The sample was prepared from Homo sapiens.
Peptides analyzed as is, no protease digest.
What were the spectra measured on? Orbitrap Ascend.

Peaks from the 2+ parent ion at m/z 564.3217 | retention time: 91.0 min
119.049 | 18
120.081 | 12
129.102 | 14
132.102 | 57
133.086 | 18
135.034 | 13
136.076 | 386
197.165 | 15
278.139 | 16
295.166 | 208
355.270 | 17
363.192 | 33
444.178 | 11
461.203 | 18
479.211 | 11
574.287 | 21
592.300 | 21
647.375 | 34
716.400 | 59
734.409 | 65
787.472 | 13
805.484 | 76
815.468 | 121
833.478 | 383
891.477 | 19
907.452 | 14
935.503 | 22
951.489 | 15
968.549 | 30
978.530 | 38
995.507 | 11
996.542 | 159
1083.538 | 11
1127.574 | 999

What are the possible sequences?
  KIIEYSVYL	99%

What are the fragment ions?
136.076	imm Y
833.478	b7
295.166	y2
996.542	b8
815.468	b7-H2O
805.484	a7
734.409	b6
716.400	b6-H2O
132.102	y1
978.530	b8-H2O
647.375	b5
968.549	a8
355.270	b3
479.211	int. EYSV